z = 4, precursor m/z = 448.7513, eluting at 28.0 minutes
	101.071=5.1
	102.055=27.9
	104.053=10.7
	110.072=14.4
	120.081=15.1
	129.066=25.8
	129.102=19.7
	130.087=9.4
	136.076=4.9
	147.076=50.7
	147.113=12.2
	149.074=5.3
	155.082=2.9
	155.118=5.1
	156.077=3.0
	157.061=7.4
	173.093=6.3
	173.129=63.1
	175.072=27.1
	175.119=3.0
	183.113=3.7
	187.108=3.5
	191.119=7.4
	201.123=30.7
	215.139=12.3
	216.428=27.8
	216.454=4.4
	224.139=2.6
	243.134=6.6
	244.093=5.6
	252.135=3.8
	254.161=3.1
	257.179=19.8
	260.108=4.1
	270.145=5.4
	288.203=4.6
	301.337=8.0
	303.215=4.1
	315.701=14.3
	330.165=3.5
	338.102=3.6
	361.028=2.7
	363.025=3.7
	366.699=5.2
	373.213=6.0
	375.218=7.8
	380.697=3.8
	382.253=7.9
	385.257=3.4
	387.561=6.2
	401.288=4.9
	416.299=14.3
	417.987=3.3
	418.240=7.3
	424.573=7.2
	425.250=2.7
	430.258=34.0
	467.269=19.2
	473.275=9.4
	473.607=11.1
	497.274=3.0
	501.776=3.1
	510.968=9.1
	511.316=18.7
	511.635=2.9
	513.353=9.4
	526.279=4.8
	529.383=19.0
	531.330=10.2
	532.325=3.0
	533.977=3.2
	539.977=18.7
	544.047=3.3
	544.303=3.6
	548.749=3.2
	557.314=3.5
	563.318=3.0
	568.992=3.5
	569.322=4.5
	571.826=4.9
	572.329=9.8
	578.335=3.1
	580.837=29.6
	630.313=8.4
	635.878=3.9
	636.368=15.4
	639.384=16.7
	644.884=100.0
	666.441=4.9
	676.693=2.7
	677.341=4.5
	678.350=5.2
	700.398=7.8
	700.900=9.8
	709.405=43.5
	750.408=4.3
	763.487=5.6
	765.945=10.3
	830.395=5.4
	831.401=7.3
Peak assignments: 147.11 [y1 +K], 303.22 [y2 +R], 416.30 [y3 +L], 529.38 [y4 +L], 666.44 [y5 +H], 763.49 [y6 +P], 382.25 [y6^2], 532.33 [y9^2 +RGS], 644.88 [y11^2 +PQ], 430.26 [y11^3], 709.41 [y12^2 +E], 473.28 [y12^3], 765.95 [y13^2 +L], 510.97 [y13^3], 539.98 [y14^3 +S], 568.99 [y15^3 +S], 175.07 [b2 +SS], 129.10 [y1-H2O], 130.09 [y1-NH3], 635.88 [y11-H2O^2], 636.37 [y11-NH3^2], 700.40 [y12-H2O^2], 700.90 [y12-NH3^2], 157.06 [b2-H2O], 244.09 [b3-H2O], 147.08 [a2], 173.13 [int. SL-CO], 183.11 [int. SL-H2O], 201.12 [int. SL], 215.14 [int. LE-CO], 243.13 [int. LE], 330.17 [int. SLE], 101.07 [imm. Q], 102.06 [imm. E], 110.07 [imm. H], 473.61 [y12^3 iso1], 569.32 [y15^3 iso1]
Peptide candidates:
* SSSLEPQRGSPHLLRK [confident]
Explained intensity: 59%
Cleavages seen: 12 of 15
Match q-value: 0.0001
Organism: Mus musculus

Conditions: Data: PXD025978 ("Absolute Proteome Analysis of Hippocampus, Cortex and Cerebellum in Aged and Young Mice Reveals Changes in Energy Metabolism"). The sample analysed here came from Mus musculus. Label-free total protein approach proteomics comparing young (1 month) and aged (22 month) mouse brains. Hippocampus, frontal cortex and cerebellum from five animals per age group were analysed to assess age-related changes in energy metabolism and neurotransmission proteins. Conditions of this sample: strain: C57BL/10J; extract: SDS lysate, MED FASP LysC and trypsin digest. The enzyme used for digestion was trypsin. Precursors were fragmented using HCD; instrument: Q Exactive HF.